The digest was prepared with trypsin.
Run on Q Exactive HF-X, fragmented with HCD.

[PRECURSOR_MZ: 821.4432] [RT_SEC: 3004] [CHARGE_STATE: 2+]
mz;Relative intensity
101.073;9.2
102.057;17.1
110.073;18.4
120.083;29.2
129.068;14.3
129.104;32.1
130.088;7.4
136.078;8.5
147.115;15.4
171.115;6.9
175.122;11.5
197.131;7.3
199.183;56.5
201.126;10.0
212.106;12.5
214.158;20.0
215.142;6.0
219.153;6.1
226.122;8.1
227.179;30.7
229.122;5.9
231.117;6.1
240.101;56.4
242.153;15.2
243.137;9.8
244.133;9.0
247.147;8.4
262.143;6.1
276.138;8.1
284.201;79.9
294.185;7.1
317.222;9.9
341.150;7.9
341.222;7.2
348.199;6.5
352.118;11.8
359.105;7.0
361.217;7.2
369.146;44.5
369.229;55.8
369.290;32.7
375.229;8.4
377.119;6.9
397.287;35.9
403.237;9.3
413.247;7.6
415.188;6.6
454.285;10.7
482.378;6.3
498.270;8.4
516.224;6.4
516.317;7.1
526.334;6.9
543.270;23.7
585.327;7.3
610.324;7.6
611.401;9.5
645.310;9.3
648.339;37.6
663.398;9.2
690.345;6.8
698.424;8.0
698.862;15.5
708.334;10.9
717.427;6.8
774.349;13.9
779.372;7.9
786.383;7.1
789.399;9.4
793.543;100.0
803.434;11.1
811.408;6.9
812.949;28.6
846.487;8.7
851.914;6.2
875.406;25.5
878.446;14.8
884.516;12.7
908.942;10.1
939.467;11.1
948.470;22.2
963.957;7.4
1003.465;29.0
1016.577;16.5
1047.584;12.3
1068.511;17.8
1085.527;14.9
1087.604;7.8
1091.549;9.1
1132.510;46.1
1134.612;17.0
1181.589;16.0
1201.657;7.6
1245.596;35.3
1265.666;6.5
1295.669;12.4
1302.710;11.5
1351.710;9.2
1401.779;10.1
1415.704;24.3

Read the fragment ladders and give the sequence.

The precursor, m/z 821.4432 with charge state 2+, has neutral mass 1640.872 Da.

y fragments, read from the C-terminus, starting with one water and one proton (19.018):
y1 175.122: +156.104 = R
y3 369.229: +194.107 = maybe P + P
y4 498.270: +129.041 = E
y5 645.310: +147.040 = M(+15.99)
y6 774.349: +129.039 = E
y7 875.406: +101.057 = T
y8 1003.465: +128.059 = Q
y9 1132.510: +129.045 = E
y10 1245.596: +113.086 = L/I
y12 1415.704: +170.108 = a gap consistent with A + V, or G + L/I
Delta (MH+ - last y): 226.18 = maybe L/I + L/I

b fragments, read from the N-terminus, starting with one proton (1.007):
b2 227.179: +226.172 = maybe L/I + L/I
b3 284.201: +57.022 = G
b4 397.287: +113.086 = L/I

So far the sequence reads [226.172 Da]GLLEQTEM(ox)E[194.107 Da]R, with masses in place of the unread parts. Read L as L or I.

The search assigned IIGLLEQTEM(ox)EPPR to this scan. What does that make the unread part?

226.172 = II (calculated 226.168)
194.107 = PP (calculated 194.106)
Peptide mass: 1640.844 Da (calculated).

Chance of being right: 99%
Peak labels: immonium Q 101.073; immonium E 102.057; y1 175.122; a2 199.183; b2 227.179; b3 284.201; y3 369.229; a4 369.290; b4 397.287; int. GLLE 413.247; y4 498.270; y5 645.310; y6 774.349; y7-CH4SO 811.408; y7 875.406; y8-CH4SO 939.467; y8 1003.465; y9-CH4SO 1068.511; y9 1132.510; y10-CH4SO 1181.589; y10 1245.596; y12-CH4SO 1351.710; y12 1415.704
Apparently also in the isolation window: QIVTNAGLEGSVIVDK, charge 2, m/z 821.97; its peaks: y1 147.115; b2 242.153; y2 262.143; b3 341.222; y7 717.427; y10 1016.577; y12 1201.657; y13 1302.710; y14 1401.779